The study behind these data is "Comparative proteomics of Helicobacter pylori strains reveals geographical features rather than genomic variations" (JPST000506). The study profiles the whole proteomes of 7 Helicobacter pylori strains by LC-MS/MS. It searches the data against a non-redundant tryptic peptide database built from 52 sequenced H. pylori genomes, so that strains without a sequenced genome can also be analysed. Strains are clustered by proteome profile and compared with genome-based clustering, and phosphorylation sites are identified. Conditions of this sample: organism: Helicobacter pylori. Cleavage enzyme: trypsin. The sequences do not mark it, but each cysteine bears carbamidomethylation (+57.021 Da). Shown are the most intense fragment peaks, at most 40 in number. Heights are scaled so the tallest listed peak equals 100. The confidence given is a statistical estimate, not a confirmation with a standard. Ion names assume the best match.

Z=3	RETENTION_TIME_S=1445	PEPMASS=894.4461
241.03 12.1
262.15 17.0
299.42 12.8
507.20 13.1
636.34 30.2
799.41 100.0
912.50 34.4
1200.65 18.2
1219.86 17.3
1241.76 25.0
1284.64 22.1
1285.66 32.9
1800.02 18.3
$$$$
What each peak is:
* 262.15 = y2
* 636.34 = y5
* 799.41 = y6
* 912.50 = y7
* 1284.64 = y11
Call: STQNNVGLYTYGVGTDVLYNIFSR (prob. 60%) / another sequence or form (prob. 40%)
Observed mass: 2680.316 Da